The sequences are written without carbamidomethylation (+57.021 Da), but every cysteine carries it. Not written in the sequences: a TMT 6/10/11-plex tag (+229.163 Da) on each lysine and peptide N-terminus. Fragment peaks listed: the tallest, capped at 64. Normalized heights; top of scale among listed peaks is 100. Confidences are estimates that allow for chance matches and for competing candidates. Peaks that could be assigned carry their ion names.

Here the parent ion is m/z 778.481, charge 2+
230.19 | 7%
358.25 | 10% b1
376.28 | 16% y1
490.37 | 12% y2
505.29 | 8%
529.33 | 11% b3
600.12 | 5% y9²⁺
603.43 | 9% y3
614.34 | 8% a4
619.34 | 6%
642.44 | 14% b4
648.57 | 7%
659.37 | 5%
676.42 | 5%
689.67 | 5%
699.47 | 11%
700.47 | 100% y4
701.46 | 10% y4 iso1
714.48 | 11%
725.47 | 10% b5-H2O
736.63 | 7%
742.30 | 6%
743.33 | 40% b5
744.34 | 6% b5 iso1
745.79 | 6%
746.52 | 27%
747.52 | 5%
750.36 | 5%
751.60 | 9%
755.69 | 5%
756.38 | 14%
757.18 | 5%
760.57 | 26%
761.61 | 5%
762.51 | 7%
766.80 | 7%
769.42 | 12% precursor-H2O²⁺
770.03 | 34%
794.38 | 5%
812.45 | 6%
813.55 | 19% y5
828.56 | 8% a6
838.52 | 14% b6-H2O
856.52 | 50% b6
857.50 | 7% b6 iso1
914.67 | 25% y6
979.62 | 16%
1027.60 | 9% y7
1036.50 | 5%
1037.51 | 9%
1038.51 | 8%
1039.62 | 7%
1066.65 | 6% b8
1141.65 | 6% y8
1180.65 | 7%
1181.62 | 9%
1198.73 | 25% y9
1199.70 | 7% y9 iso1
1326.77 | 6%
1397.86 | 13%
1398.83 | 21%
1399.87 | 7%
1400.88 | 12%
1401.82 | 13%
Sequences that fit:
* QGNLTLPLNK: 99%
Modifications: only the fixed ones; Formula: C64[13C]8H124N16[15N]2O19; Explained intensity: 54%; Bonds covered: 9 of 9; Species: Mus musculus; Measured neutral mass: 1554.947 Da; Order not fixed by the main ion series: none

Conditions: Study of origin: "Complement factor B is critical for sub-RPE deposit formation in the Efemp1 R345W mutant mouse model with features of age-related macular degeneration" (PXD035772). Organism(s): Mus musculus. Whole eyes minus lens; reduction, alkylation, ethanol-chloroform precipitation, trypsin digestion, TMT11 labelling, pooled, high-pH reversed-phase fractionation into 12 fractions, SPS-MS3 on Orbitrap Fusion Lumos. Digestion protease: trypsin. The fragmentation method was CID, and the measurements were made on Orbitrap Fusion Lumos. Fragment masses are of low resolution, good to about 0.5 m/z.